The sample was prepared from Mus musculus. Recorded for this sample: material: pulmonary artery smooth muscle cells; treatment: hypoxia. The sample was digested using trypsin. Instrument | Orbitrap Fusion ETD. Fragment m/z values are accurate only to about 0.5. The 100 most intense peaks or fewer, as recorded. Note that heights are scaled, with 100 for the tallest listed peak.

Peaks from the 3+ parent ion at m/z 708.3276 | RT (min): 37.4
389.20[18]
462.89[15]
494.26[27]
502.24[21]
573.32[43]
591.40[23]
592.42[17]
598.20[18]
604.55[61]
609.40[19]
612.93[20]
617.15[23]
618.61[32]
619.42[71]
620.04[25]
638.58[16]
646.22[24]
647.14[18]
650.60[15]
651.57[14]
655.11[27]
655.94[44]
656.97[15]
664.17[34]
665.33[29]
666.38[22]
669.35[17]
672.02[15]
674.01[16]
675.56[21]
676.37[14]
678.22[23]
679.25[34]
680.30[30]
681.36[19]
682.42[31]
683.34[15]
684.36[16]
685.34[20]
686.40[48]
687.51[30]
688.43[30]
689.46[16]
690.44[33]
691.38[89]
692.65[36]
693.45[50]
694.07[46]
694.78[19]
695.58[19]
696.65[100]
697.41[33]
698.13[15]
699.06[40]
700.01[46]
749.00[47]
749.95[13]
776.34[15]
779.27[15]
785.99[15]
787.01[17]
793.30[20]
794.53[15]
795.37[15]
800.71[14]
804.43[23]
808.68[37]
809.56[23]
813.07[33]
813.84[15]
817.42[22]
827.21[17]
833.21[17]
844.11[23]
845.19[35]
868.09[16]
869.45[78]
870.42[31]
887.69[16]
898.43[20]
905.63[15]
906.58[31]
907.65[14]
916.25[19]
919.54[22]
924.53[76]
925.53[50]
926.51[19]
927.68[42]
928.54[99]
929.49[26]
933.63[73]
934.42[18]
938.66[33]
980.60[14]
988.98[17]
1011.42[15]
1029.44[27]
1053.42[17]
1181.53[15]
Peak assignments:
664.17  y5
793.30  y6 +E
1053.42  y8 +EM
1181.53  y9 +Q
655.94  y10++ +E
691.38  y11++ +A
749.00  y12++ +D
869.45  y14++ +LQ
933.63  y15++ +Q
591.40  y9++ or b10-H2O++
924.53  b15++ or y7
Best hit: EKQLQDAEQEMEEMKEK 0.99
PTMs: none
Precursor mass error: +2.4 ppm
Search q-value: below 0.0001
From protein: Golgb1 protein (Golgb1, B2RWW2)
Protein positions: 1650-1666
Protein's organism: Mus musculus
Precursor neutral mass: 2121.961 Da
Stretches of unproven order: E1-K2, L4-Q5, E10-M11, E13-K17